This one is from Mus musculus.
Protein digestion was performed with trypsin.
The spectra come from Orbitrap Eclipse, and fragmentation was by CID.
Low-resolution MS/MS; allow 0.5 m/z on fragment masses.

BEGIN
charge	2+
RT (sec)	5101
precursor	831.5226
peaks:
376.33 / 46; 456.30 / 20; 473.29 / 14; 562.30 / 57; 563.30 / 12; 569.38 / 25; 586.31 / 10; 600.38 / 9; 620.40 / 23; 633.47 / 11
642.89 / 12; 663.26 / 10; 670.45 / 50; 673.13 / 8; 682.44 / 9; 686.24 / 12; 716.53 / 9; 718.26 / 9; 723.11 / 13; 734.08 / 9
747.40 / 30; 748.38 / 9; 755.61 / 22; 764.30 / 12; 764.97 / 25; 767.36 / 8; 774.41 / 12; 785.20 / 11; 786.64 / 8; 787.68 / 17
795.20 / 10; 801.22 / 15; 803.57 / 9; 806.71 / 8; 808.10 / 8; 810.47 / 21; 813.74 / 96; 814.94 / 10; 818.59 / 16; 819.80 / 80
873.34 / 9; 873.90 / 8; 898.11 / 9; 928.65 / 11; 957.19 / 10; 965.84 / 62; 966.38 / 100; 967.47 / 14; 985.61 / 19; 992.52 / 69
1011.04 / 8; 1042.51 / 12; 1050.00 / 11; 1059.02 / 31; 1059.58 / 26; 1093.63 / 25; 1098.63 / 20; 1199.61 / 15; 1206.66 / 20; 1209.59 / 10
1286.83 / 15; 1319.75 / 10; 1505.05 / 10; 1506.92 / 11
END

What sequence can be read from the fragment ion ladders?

The precursor's neutral mass is 1661.031 Da, given m/z 831.5226 and charge 2+.

y series, reading in from the C-terminus, initial value water plus a proton (19.018):
y1 376.33: +357.31 = K(+229.16)
y3 620.40: +244.07 = a gap (could be D + E, or F + P, or L/I + M, or M(+15.99) + P, in either order)
y4 767.36: +146.96 = F
y6 992.52: +225.16 = a gap (could be P + Q, in either order)
y7 1093.63: +101.11 = T
y8 1206.66: +113.03 = L/I
y9 1319.75: +113.09 = L/I
From the last y ion to the intact peptide (MH+): 342.29 = L/I with the terminal +229.16

Starting from a proton (1.007), the b series reads from the N-terminus:
b2 456.30: +455.29 = a gap (could be E + P, or L/I + L/I, after taking off the terminal +229.16, in either order)
b3 569.38: +113.08 = L/I
b4 670.45: +101.07 = T
b? 1042.51: +372.06 = perhaps W + W
b? 1286.83: +244.32 = a gap (could be D + E, or F + P, or L/I + M, or M(+15.99) + P, in either order)
The gap from the last b ion to the whole peptide (MH+, less water) is 357.20, which corresponds to K(+229.16)

That gives [TMT6plex]-LLLT[gap 225.16]F[gap 244.32]K[TMT6plex]; these steps do not settle the rest. Any L could be I.

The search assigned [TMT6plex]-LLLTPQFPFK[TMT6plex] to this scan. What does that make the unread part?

PQ weighs 225.111, for the gap of 225.16.
PF weighs 244.121, for the gap of 244.32.
The whole peptide comes to 1661.032 Da, against 1661.031 measured.

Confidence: firm, 99%
Labelled peaks: y1 = 376.33, y3 = 620.40, y4 = 767.36, y6 = 992.52, y7 = 1093.63, y8 = 1206.66, y9 = 1319.75, b2 = 456.30, b3 = 569.38, b4 = 670.45, b7 = 1042.51, b9 = 1286.83